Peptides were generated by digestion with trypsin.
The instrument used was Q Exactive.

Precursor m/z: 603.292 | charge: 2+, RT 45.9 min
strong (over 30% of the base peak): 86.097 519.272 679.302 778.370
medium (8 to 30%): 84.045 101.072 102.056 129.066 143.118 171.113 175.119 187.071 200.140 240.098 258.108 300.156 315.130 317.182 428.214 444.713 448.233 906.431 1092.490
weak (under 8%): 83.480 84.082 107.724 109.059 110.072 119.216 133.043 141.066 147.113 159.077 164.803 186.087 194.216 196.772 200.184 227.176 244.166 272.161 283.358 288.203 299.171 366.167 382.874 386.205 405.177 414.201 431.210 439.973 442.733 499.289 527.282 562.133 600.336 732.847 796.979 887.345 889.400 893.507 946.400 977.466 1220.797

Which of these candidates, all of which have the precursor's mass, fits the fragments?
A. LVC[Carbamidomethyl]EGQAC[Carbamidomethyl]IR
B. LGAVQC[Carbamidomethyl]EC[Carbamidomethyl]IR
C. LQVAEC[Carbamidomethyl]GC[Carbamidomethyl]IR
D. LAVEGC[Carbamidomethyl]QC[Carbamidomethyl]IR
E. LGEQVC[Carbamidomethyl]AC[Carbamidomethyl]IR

Answer: E
Matched ions (b and y): 5 for A, 5 for B, 4 for C, 4 for D and 12 for E.

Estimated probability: 99%
Peak assignments:
679.302  y5
86.097  Imm-L/I
778.370  y6
519.272  y4
171.113  b2
315.130  int GEQ
102.056  Imm-E
175.119  y1
448.233  y3
906.431  y7
101.072  Imm-Q
187.071  int GE
84.045  Imm-E-H2O
300.156  b3
428.214  b4
240.098  int EQ-H2O
258.108  int EQ
1092.490  y9
143.118  a2
499.289  a5
272.161  a3
133.043  Imm-C(cam)
159.077  int GE-CO
889.400  y7-NH3
288.203  y2
414.201  int GEQV
431.210  y3-NH3
527.282  b5